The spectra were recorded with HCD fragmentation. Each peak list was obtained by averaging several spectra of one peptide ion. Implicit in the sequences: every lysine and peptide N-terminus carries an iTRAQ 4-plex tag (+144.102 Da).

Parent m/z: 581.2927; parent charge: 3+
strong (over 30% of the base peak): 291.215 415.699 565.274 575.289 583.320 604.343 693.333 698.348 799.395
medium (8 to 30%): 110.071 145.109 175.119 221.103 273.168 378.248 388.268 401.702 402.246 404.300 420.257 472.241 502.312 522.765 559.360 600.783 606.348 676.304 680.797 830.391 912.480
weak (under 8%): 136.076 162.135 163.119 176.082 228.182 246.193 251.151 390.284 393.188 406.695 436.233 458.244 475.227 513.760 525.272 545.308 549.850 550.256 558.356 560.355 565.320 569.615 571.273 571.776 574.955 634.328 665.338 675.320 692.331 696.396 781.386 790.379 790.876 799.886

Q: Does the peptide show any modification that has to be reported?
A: Negative.

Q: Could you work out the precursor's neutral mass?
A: The m/z less the proton mass (1.00728), all multiplied by 3, is 1740.856 Da.

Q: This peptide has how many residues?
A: A total of 11 residues.

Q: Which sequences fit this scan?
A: QYEQHLTDYEK
Chance of being right: 0.99

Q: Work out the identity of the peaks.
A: 110.071: imm. H; 136.076: imm. Y; 145.109: whole tag; 251.151: HL internal; 273.168: b1; 291.215: y1; 402.246: y2-H2O; 406.695: b5-H2O(2+); 415.699: b5(2+); 420.257: y2; 436.233: b2; 472.241: b6(2+); 513.760: b7-H2O(2+); 522.765: b7(2+); 525.272: y7(2+); 565.274: b3; 571.273: b8-H2O(2+); 571.776: b8-H2O(2+) M+1; 575.289: p-H2O(3+); 583.320: y3; 665.338: a4; 675.320: b4-H2O; 676.304: b4-NH3; 693.333: b4; 698.348: y4; 781.386: y5-H2O; 799.395: y5; 830.391: b5; 912.480: y6

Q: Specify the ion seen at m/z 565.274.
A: mz=565.274; ion=b3; description=the first 3 residues (QYE), charge 1+

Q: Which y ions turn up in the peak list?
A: y1, y2, y3, y4, y5, y6 and y7.

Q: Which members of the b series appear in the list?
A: b1, b2, b3, b4, b5, b6 and b7.